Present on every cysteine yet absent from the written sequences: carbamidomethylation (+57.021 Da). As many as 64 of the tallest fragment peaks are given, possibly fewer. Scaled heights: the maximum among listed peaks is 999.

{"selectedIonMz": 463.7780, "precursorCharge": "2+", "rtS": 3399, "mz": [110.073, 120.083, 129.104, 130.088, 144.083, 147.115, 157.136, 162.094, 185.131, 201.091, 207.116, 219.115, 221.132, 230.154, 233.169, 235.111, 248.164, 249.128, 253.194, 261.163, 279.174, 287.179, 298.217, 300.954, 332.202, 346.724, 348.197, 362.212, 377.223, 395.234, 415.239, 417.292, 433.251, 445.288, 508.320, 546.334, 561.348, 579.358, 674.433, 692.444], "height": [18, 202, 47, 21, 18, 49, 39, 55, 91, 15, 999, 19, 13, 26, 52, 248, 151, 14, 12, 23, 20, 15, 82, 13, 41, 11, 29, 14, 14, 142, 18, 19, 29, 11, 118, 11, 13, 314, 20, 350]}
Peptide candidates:
1. SFIALFTK: confident
Chemical formula: C46H71N9O11
Calculated mass: 925.5273 Da
Intensity explained: 93%
Protein match: Branched-chain amino acid ABC transporter (CKN69_04710, A0A2R8A3S2)
Residues: 101-108
Species: Carnobacterium divergens
Precursor neutral mass: 925.541 Da
Residues whose order the peaks leave open: S1-F2
Peaks accounted for: y1 +K 147.115; y2 +T 248.164; y3 +F 395.234; y4 +L 508.320; y5 +A 579.358; y6 +I 692.444; y6(2+) 346.724; b2 +SF 235.111; b3 +I 348.197; y1-H2O 129.104; y1-NH3 130.088; y2-H2O 230.154; y3-H2O 377.223; y5-H2O 561.348; y6-H2O 674.433; a2 207.116; internal-IA-CO 157.136; internal-IA 185.131; internal-FT-CO 221.132; internal-FI-CO 233.169; internal-FT 249.128; internal-FI 261.163; internal-IAL 298.217; internal-FIA 332.202; internal-LFT 362.212; internal-ALFT 433.251; internal-FIAL 445.288; Imm-F 120.083

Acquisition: Conditions of this sample: material: bacterial cells; medium: meat simulation medium; time: exponential growth phase. Proteins were cut into peptides with trypsin. MS2 spectra: HCD, acquired on Q Exactive HF-X.